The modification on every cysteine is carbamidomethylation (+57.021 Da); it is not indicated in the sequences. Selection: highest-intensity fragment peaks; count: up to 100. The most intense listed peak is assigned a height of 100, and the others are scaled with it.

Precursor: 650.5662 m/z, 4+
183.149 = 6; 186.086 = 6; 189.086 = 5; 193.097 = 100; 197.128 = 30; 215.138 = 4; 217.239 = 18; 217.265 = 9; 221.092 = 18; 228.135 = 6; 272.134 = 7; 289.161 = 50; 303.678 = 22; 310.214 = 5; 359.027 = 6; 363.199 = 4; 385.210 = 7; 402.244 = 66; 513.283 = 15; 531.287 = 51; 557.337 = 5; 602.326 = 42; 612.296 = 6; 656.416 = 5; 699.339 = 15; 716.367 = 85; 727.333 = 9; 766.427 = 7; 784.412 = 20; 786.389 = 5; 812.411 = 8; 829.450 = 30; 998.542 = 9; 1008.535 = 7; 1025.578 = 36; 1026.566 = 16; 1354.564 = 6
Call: GYGIM(ox)NHTFDKYMPVINAEIGGR
Posterior probability: 0.55
Alternatives: GYGIMNHTFDKYM(ox)PVINAEIGGR (prob. 0.35)
Localization is not certain.
Organism: Streptococcus mutans | Neutral mass: 2598.236 Da
Peak identities (top candidate):
186.086 → internal NA
193.097 → a2
197.128 → internal PV
221.092 → b2
228.135 → internal IN
272.134 → y3-NH3
289.161 → y3
310.214 → internal PVI
402.244 → y4
513.283 → y10²⁺
531.287 → y5
602.326 → y6
699.339 → y7-NH3
716.367 → y7
829.450 → y8
1008.535 → y10-NH3
1025.578 → y10

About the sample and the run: Taxonomy: Streptococcus mutans serotype C. Sample details: material: cytoplasmic membrane; medium: Terleckyj defined medium; genotype: wild type. Digested with trypsin. Instrument of acquisition: Q Exactive HF.